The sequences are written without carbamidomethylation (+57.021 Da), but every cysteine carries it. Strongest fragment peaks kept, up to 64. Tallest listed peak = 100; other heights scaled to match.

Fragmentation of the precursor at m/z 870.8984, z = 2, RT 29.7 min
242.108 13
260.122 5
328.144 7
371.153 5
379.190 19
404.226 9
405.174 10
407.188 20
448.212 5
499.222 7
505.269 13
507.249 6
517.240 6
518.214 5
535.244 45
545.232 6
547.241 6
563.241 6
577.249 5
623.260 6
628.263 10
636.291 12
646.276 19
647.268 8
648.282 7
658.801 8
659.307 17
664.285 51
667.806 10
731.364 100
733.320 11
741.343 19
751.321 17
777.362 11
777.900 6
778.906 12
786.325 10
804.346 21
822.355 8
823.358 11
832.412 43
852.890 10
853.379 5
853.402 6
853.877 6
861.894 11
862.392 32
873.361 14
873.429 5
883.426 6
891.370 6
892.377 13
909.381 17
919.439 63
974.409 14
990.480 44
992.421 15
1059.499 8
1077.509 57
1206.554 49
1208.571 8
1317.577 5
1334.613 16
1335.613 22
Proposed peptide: STAFQESASTPETWAK
Certainty: confident
Theoretical neutral mass: 1739.8002 Da; Precursor error: -10.3 ppm; Share of listed intensity explained: 79%; Termini: one end was not made by the enzyme
Fragment annotation:
242.108 13 b3-H2O+
260.122 5 b3+
328.144 7 int. TPE
371.153 5 ?
379.190 19 ?
404.226 9 y3+
405.174 10 int. FQE
407.188 20 b4+
448.212 5 int. TAFQ
499.222 7 ?
505.269 13 y4+
507.249 6 a5+
517.240 6 b5-H2O+
518.214 5 b5-NH3+
535.244 45 b5+
545.232 6 ?
547.241 6 ?
563.241 6 ?
577.249 5 ?
623.260 6 ?
628.263 10 ?
636.291 12 a6+
646.276 19 b6-H2O+
647.268 8 b6-NH3+
648.282 7 ?
658.801 8 y12-H2O++
659.307 17 y12-NH3++
664.285 51 b6+
667.806 10 y12++
731.364 100 y6+
733.320 11 b7-H2O+
741.343 19 y13++
751.321 17 b7+
777.362 11 ?
777.900 6 ?
778.906 12 ?
786.325 10 ?
804.346 21 b8-H2O+
822.355 8 b8+
823.358 11 ?
832.412 43 y7+
852.890 10 ?
853.379 5 ?
853.402 6 ?
853.877 6 ?
861.894 11 precursor-H2O++
862.392 32 precursor-NH3++
873.361 14 ?
873.429 5 ?
883.426 6 ?
891.370 6 b9-H2O+
892.377 13 ?
909.381 17 b9+
919.439 63 y8+
974.409 14 ?
990.480 44 y9+
992.421 15 b10-H2O+
1059.499 8 y10-H2O+
1077.509 57 y10+
1206.554 49 y11+
1208.571 8 ?
1317.577 5 y12-NH3+
1334.613 16 y12+
1335.613 22 y12+ isotope

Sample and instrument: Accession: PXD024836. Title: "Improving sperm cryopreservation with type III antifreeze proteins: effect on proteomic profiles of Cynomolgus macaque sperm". Conditions of this sample: organism: Macaca fascicularis; material: sperm. Proteins were subjected to digestion with trypsin. Analysis was carried out on timsTOF Pro.